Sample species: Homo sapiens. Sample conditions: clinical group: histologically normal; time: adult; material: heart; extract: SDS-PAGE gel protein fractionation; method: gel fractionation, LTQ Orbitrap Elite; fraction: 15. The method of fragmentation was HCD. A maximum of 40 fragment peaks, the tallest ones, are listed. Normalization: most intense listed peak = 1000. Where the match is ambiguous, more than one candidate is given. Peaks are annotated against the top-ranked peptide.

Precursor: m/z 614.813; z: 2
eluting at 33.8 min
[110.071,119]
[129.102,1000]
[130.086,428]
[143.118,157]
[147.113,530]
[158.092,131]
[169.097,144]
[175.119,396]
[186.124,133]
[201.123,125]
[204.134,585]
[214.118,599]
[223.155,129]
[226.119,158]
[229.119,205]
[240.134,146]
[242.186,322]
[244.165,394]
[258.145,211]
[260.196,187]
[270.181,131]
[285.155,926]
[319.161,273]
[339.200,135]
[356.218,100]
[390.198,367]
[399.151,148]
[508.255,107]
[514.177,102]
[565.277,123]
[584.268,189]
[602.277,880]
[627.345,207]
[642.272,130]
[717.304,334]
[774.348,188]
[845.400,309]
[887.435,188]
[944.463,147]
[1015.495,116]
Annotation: 147.11 (y1), 204.13 (y2), 319.16 (y3), 390.20 (y4), 602.28 (y6), 717.30 (y7), 845.40 (y8), 944.46 (y9), 1015.50 (y10), 508.26 (y10^2+), 565.28 (y11^2+), 214.12 (b2), 285.16 (b3), 627.35 (b6), 129.10 (y1-H2O), 130.09 (y1-NH3), 584.27 (y6-H2O), 186.12 (a2), 399.15 (int DPDA)
Call: VNAVKDPDAN[Deamidated]GK - near certain, 99%
Modified residues: deamidation on N10; Elemental formula: C51H85N15O20; Calculated monoisotopic mass: 1227.6095 Da; Bond coverage: 10 of 11; Protein: NADH dehydrogenase [ubiquinone] 1 alpha subcomplex subunit 9, mitochondrial (NDUFA9, Q16795); Protein positions: 250-261; Precursor neutral mass: 1227.611 Da; Order taken from the database: P7-D8